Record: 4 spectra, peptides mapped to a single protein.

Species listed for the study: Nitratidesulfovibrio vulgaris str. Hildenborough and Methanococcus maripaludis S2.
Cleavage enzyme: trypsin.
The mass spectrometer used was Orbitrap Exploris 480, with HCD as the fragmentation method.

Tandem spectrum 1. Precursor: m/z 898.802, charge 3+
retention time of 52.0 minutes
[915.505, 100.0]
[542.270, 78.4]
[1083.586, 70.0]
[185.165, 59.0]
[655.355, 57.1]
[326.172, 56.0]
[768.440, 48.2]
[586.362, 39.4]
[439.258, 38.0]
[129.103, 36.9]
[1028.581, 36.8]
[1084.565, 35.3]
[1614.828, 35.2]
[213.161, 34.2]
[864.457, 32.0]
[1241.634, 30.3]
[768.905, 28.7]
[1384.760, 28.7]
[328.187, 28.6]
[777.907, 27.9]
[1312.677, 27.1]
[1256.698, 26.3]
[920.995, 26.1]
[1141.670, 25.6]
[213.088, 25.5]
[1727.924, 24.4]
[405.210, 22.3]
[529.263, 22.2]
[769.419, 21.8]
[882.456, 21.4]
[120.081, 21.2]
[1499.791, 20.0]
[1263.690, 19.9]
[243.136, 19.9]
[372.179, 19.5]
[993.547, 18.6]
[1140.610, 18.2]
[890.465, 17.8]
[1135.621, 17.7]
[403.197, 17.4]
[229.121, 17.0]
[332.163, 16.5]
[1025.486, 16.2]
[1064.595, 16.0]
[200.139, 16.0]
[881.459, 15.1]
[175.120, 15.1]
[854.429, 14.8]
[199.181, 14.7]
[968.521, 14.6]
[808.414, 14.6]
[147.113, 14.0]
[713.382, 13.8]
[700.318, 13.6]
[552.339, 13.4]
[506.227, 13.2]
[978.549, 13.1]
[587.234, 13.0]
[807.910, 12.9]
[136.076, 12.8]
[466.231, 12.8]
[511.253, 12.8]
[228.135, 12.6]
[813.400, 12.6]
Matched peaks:
- y1 +R, 175.120
- y3 +TE, 405.210
- y4 +H, 542.270
- y5 +I, 655.355
- y6 +L, 768.440
- y7 +F, 915.505
- y8 +I, 1028.581
- y9 +L, 1141.670
- y10 +D, 1256.698
- y12 +GA, 1384.760
- y13 +D, 1499.791
- y14 +D, 1614.828
- y14²⁺, 807.910
- y15 +I, 1727.924
- y15²⁺, 864.457
- y16²⁺ +I, 920.995
- y19²⁺ +PDI, 1083.586
- y20²⁺ +N, 1140.610
- y22²⁺ +DS, 1241.634
- b2 +VL, 213.161
- b3 +D, 328.187
- b5 +SN, 529.263
- b8 +PDI, 854.429
- y17-H2O²⁺, 968.521
- b5-H2O, 511.253
- a2, 185.165
- internal-PD, 213.088
- internal-LD, 229.121
- internal-PDI, 326.172
- internal-PDII, 439.258
- internal-PDIII, 552.339
- imm(F), 120.081
- y14²⁺ 13C, 808.414
Sequence: VLDSNPDIIIDDGADLIFLIHTER, 90%

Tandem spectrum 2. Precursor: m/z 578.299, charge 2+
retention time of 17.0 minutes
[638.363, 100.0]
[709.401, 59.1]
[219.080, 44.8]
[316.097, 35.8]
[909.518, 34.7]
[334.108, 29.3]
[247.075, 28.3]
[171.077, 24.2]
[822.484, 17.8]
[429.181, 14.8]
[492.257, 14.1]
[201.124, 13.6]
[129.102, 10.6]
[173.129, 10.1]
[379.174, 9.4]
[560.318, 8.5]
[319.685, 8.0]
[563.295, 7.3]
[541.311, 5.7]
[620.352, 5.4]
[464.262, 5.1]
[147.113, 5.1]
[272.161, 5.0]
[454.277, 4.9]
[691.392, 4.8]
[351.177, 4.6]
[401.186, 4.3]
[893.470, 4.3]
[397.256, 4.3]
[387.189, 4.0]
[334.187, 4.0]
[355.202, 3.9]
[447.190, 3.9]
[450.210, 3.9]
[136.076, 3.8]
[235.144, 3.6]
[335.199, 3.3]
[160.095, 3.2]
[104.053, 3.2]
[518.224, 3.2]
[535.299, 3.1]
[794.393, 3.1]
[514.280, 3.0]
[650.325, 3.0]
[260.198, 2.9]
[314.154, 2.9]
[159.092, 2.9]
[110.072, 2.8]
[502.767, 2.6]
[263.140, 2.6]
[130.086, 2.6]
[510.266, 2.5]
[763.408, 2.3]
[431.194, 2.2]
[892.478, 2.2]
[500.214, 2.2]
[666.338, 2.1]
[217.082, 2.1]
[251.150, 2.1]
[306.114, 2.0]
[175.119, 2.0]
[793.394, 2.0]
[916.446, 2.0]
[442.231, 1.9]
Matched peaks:
- y1 +K, 147.113
- y2 +L, 260.198
- y3 +H, 397.256
- y4 +G, 454.277
- y5 +S, 541.311
- y6 +P, 638.363
- y6²⁺, 319.685
- y7 +A, 709.401
- y7²⁺, 355.202
- y8 +L, 822.484
- y9 +S, 909.518
- b2 +DM, 247.075
- b3 +S, 334.108
- b4 +L, 447.190
- b5 +A, 518.224
- y1-H2O, 129.102
- y1-NH3, 130.086
- y6-H2O, 620.352
- y7-H2O, 691.392
- b3-H2O, 316.097
- b4-H2O, 429.181
- b5-H2O, 500.214
- a2, 219.080
- a3, 306.114
- internal-SL-CO, 173.129
- internal-SL, 201.124
- internal-HL, 251.150
- internal-SLA, 272.161
- internal-PSGH, 379.174
- internal-PSGHL, 492.257
- imm(M), 104.053
- imm(H), 110.072
Sequence: DMSLAPSGHLK, 99%

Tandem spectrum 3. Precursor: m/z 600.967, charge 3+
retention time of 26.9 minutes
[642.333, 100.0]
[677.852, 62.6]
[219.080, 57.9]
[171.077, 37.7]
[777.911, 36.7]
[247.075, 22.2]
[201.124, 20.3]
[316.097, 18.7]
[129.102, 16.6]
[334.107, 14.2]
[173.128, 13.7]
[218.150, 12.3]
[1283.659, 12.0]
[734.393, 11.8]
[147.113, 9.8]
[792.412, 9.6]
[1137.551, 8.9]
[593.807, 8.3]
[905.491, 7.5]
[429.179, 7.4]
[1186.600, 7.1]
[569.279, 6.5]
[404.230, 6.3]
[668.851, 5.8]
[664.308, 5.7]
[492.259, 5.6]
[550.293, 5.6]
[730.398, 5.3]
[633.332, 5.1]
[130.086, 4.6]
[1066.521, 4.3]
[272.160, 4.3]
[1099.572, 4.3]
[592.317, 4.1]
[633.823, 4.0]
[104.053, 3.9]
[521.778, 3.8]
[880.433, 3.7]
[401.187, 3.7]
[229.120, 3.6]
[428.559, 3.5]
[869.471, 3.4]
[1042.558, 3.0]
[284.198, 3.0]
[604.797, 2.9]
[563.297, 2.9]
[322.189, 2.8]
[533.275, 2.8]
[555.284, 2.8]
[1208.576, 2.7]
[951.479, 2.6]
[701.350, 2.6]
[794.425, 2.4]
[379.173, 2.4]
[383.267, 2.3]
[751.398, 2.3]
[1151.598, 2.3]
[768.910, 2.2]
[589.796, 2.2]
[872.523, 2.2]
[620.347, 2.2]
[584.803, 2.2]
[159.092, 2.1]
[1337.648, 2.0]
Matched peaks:
- y1 +K, 147.113
- y2 +A, 218.150
- y3 +W, 404.230
- y4 +E, 533.275
- y5 +M, 664.308
- y6 +K, 792.412
- y7 +L, 905.491
- y8 +H, 1042.558
- y8²⁺, 521.778
- y9 +G, 1099.572
- y9²⁺, 550.293
- y10 +S, 1186.600
- y10²⁺, 593.807
- y11 +P, 1283.659
- y11²⁺, 642.333
- y12²⁺ +A, 677.852
- y13²⁺ +L, 734.393
- y14²⁺ +S, 777.911
- b2 +DM, 247.075
- b3 +S, 334.107
- y1-H2O, 129.102
- y1-NH3, 130.086
- y2-NH3, 201.124
- y10-H2O²⁺, 584.803
- y11-H2O²⁺, 633.332
- y11-NH3²⁺, 633.823
- y12-H2O²⁺, 668.851
- y14-H2O²⁺, 768.910
- b3-H2O, 316.097
- b4-H2O, 429.179
- a2, 219.080
- internal-SLA, 272.160
- internal-PSGH, 379.173
- internal-PSGHL, 492.259
- imm(M), 104.053
- imm(W), 159.092
Sequence: DMSLAPSGHLKMEWAK, 99%

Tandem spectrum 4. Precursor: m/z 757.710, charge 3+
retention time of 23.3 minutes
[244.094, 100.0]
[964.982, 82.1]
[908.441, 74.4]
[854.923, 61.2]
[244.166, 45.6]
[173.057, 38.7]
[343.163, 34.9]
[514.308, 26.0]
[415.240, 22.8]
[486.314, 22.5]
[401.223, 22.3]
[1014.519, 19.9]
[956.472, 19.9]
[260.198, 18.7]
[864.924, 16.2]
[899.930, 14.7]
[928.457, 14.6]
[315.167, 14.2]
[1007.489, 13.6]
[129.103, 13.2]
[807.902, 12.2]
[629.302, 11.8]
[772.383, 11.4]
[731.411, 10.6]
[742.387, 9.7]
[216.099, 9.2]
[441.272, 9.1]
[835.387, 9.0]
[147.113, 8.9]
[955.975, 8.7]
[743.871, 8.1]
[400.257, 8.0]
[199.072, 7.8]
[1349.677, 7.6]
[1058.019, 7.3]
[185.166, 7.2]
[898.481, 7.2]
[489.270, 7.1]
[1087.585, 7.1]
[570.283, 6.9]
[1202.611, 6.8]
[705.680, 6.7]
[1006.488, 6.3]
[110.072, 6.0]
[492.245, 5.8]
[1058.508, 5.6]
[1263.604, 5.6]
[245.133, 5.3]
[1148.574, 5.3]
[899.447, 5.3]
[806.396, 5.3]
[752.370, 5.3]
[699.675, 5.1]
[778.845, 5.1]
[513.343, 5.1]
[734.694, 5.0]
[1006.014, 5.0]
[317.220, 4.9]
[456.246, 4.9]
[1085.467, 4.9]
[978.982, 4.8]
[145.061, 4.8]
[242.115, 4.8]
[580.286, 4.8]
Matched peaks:
- y1 +K, 147.113
- y2 +L, 260.198
- y4 +ND, 489.270
- y6 +NK, 731.411
- y9 +NEI, 1087.585
- y10 +D, 1202.611
- y11 +F, 1349.677
- y12²⁺ +H, 743.871
- y13²⁺ +G, 772.383
- y14²⁺ +A, 807.902
- y15²⁺ +N, 864.924
- y16²⁺ +S, 908.441
- y17²⁺ +L, 964.982
- y18²⁺ +V, 1014.519
- b2 +DG, 173.057
- b3 +A, 244.094
- b4 +V, 343.163
- b5 +L, 456.246
- y1-H2O, 129.103
- y16-NH3²⁺, 899.930
- y17-H2O²⁺, 955.975
- y17-NH3²⁺, 956.472
- a2, 145.061
- a3, 216.099
- a4, 315.167
- imm(H), 110.072
Sequence: DGAVLSNAGHFDNEINKNDLK, 99%

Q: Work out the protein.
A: S-inosyl-L-homocysteine hydrolase (ahcY, Q6LYR8, Methanococcus maripaludis).

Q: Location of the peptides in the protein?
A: DMSLAPSGHLK (6-16), DMSLAPSGHLKMEWAK (6-21), VLDSNPDIIIDDGADLIFLIHTER (112-135), DGAVLSNAGHFDNEINKNDLK (284-304).

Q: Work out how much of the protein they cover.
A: Covered residues: 61/415 (15%).